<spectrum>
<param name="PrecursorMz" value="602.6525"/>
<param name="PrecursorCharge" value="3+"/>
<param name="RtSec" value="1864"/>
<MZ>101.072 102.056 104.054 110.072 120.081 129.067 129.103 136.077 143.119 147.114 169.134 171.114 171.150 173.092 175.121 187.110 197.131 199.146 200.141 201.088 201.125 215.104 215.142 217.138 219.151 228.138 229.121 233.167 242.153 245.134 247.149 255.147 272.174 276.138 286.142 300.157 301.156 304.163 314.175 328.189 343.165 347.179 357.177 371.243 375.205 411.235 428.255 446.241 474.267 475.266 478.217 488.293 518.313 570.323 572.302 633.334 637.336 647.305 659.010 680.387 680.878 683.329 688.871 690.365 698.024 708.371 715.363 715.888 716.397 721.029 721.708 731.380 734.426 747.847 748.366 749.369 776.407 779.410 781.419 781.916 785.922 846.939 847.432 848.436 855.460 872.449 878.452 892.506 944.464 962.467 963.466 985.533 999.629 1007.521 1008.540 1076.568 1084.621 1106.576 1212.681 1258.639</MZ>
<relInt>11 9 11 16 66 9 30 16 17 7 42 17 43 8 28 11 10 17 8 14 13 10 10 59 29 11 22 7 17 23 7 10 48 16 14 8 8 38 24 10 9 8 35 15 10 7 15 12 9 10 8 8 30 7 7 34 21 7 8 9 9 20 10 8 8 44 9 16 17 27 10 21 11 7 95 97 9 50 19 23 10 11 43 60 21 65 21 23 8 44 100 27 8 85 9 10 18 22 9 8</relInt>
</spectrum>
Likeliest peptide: IMMAFQVLPKVEDER (99%)
Modified residues: none | Molecular formula: C80H132N20O23S2 | Monoisotopic mass: 1804.9216 Da | Precursor error: +7.8 ppm | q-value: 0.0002 | Measured neutral mass: 1804.936 Da | Order not fixed by the main ion series: P9-K10, V11-D13
Identified fragments:
m/z 101.072: imm. Q
m/z 102.056: imm. E
m/z 104.054: imm. M
m/z 120.081: imm. F
m/z 175.121: y1
m/z 217.138: a2
m/z 245.134: b2
m/z 304.163: y2
m/z 647.305: y5
m/z 680.387: y11^2
m/z 715.888: y12^2
m/z 716.397: y12^2 13C
m/z 781.419: y13^2
m/z 781.916: y13^2 13C
m/z 846.939: y14^2
m/z 872.449: y7
m/z 985.533: y8
m/z 1084.621: y9
m/z 1212.681: y10
Likely co-fragmented peptide: AGLDVDDFVPR [z=2] - b2 129.067, b3 242.153, y2 272.174, y3 371.243, y4 518.313, y6 748.366, y8 962.467

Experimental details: Taxon: Acididesulfobacillus acetoxydans. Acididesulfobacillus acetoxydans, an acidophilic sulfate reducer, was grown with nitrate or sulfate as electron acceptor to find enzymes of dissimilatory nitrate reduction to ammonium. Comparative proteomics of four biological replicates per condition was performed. Cells sonicated, proteins reduced, alkylated, captured by protein aggregation capture, trypsin digested, C8 cleanup; nanoLC EASY-nLC1000 C18 50 min gradient, Orbitrap Exploris 480 DDA, MaxQuant LFQ. Recorded for this sample: strain: DSM 29876; material: cells; medium: anoxic basal medium with glycerol and yeast extract; time: mid-exponential phase; treatment: nitrate as electron acceptor (20 mM nitrate). The protease here was trypsin. Which instrument and fragmentation? Orbitrap Exploris 480 and HCD.